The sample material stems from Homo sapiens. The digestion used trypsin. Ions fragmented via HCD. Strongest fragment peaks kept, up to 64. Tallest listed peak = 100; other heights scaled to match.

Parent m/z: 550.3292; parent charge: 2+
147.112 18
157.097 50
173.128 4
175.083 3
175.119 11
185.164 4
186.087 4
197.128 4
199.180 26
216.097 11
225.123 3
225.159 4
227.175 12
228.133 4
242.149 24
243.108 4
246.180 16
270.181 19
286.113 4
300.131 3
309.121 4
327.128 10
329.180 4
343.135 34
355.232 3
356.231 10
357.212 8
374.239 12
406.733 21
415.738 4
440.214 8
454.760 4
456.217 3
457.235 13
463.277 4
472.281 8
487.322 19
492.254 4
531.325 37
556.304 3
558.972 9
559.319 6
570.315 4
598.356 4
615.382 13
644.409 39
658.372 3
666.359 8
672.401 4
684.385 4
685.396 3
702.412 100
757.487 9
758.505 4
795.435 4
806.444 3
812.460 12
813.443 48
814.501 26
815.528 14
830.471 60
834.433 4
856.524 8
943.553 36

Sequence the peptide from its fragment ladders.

Precursor m/z 550.3292 at 2+ works out to 1098.644 Da neutral mass.

y-ion ladder, read starting at the C-terminus, from H2O plus a proton (19.018):
y1 147.112: +128.094 = K
y2 246.180: +99.068 = V
y3 374.239: +128.059 = Q
y4 487.322: +113.083 = L/I
y5 615.382: +128.060 = Q
y6 702.412: +87.030 = S
y7 830.471: +128.059 = Q
y8 943.553: +113.082 = L/I
From the last y ion up to MH+: 156.10 = a gap that could be R, or G + V

b ladder, read from the N-terminal end, beginning with a proton (1.007):
b 157.097: +156.090 = a gap that could be R, or G + V
b 270.181: +113.084 = L/I

These steps get as far as <156.090>LQSQLQVK, leaving the gaps open. Leu and Ile weigh the same, so both are written L.

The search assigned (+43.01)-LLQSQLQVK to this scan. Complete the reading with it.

- (+43.01)-L: calculated 156.090, observed 156.090
The peptide's calculated mass is 1098.640 Da.

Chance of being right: 0.99
Peak assignments:
147.11 y1
157.10 b1
216.10 int QS
228.13 int QV
242.15 int LQ
246.18 y2
270.18 b2
329.18 int LQS
356.23 y3-H2O
357.21 y3-NH3
374.24 y3
406.73 y7-H2O^2
415.74 y7^2
463.28 y8-H2O^2
472.28 y8^2
487.32 y4
598.36 y5-NH3
615.38 y5
702.41 y6
812.46 y7-H2O
813.44 y7-NH3
830.47 y7
943.55 y8